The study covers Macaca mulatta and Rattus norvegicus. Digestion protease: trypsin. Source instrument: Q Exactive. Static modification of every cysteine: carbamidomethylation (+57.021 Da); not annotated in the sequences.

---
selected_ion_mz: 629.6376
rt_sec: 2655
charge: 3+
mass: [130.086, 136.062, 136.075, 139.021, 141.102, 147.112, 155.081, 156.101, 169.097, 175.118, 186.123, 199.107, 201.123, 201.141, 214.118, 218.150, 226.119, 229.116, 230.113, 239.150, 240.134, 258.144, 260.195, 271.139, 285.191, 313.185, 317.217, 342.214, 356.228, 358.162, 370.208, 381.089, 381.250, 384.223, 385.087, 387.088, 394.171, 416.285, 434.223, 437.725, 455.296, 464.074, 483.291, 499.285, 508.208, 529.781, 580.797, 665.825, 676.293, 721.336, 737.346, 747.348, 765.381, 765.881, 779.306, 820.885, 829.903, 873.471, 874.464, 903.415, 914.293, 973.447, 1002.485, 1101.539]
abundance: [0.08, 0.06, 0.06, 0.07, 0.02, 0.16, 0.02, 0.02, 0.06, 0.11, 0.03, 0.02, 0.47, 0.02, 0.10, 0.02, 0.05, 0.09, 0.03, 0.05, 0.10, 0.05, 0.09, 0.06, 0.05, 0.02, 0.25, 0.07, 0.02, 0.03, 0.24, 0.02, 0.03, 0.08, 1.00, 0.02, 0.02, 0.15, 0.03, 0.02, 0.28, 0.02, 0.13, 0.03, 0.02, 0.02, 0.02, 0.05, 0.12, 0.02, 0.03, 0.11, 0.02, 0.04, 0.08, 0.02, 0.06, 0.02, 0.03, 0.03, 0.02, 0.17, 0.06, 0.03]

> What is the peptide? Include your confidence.
1) DIEAQTQKPEPSESAEK (99%)

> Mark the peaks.
y(1)-NH3 (130.086); y(1) (147.112); a(2) (201.123); b(2) (229.116); y(2)-H2O (258.144); b(3) (358.162); y(4) (434.223); y(12)++ (665.825); y(13)-NH3++ (721.336); y(7) (747.348); y(14)++ (765.381); y(15)-H2O++ (820.885); y(15)++ (829.903); y(9) (973.447); y(10) (1101.539)

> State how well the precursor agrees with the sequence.
Calculated m/z 629.6374 implies an error of +0.2 ppm.